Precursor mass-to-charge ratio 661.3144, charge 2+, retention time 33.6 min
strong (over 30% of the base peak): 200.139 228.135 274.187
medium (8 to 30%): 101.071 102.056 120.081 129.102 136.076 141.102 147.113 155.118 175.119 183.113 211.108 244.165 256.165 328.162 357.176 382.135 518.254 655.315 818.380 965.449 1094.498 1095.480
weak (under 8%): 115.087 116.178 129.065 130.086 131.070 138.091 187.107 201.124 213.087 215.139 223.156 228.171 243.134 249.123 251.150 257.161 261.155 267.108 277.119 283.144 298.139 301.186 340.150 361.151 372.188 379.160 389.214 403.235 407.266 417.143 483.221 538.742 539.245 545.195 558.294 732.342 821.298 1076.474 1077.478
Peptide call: NLEFYHEDVR
ID confidence: 99%
Mods: none | Molecular formula: C59H84N16O19 | Calculated mass: 1320.6099 Da | Precursor mass error: +3.3 ppm | Explained intensity: 68% | Bond coverage: 8 of 9 | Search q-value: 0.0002 | Order not fixed by the main ion series: N1-L2
Marked peaks: 102.056 [immonium E], 120.081 [immonium F], 136.076 [immonium Y], 175.119 [y1], 200.139 [a2], 211.108 [b2-NH3], 215.139 [internal-LE-CO], 228.135 [b2], 243.134 [internal-LE], 249.123 [internal-EF-CO], 257.161 [y2-NH3], 267.108 [internal-HE], 274.187 [y2], 277.119 [internal-EF], 328.162 [y5++], 340.150 [b3-NH3], 357.176 [b3], 372.188 [y3-NH3], 382.135 [internal-HED], 389.214 [y3], 483.221 [y7++], 518.254 [y4], 538.742 [y8-H2O++], 539.245 [y8-H2O++ isotope], 545.195 [internal-YHED], 655.315 [y5], 818.380 [y6], 965.449 [y7], 1076.474 [y8-H2O], 1094.498 [y8]

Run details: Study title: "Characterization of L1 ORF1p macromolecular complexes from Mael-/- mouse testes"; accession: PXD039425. Sample from Mus musculus. Conditions of this sample: strain: C57BL/6; material: testis extract; genotype: Mael knockout; time: 3 months of age; treatment: anti-ORF1p immunoprecipitation; rnase treatment: RNase A, T1 and I. The peptides come from proteins digested with trypsin. MS2 spectra: HCD, acquired on Q Exactive.